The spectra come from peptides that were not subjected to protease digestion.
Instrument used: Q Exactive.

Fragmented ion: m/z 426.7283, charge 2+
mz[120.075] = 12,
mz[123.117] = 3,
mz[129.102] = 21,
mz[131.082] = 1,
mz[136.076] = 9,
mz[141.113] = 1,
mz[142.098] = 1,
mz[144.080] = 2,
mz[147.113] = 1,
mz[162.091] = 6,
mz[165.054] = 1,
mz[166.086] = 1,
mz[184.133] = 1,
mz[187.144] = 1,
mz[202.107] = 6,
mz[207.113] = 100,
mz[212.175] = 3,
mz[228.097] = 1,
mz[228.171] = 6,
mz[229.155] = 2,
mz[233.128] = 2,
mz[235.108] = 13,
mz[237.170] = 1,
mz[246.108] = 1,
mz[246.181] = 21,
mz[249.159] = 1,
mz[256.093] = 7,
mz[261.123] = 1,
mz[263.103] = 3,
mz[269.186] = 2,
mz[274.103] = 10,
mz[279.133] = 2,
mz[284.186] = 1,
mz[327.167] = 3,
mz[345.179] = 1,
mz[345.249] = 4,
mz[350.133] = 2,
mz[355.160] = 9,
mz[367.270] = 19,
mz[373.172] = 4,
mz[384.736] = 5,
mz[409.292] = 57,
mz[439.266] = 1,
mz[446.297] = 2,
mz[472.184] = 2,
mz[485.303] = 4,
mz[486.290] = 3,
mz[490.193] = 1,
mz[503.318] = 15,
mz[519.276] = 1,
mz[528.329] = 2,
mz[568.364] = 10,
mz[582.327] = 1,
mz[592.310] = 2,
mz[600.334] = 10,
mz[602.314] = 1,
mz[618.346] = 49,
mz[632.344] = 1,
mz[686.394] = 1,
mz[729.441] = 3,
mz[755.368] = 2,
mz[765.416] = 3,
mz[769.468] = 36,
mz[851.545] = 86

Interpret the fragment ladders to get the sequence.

For precursor m/z 426.7283 and charge 2+: neutral mass 851.442 Da.

y ladder, read from the C-terminal end, beginning with water plus a proton (19.018):
y2 246.181: +227.163 = possibly K + V
y3 345.249: +99.068 = V
y4 446.297: +101.048 = T
y5 503.318: +57.021 = G
y6 618.346: +115.028 = D
y7 765.416: +147.070 = F
Step from the last y ion to MH+: 87.03 = S

b series, N-terminal end first, starting from the mass of a proton (1.007):
b2 235.108: +234.101 = possibly A + Y, or F + S, or H + P
b3 350.133: +115.025 = D

So far the sequence reads SFDGTV<gap 227.163>, with masses in place of the unread parts.

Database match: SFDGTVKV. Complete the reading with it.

227.163 Da is KV, whose residues add up to 227.163.
Calculated mass 851.439 Da; observed 851.442 Da.

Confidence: almost certain, 99%
Peak annotations:
- 246.181: y2
- 345.249: y3
- 446.297: y4
- 503.318: y5
- 618.346: y6
- 765.416: y7
- 235.108: b2
- 350.133: b3
- 228.171: y2-H2O
- 229.155: y2-NH3
- 485.303: y5-H2O
- 486.290: y5-NH3
- 600.334: y6-H2O
- 490.193: b5-H2O
- 207.113: a2
- 256.093: internal-DGT-H2O
- 274.103: internal-DGT
- 373.172: internal-DGTV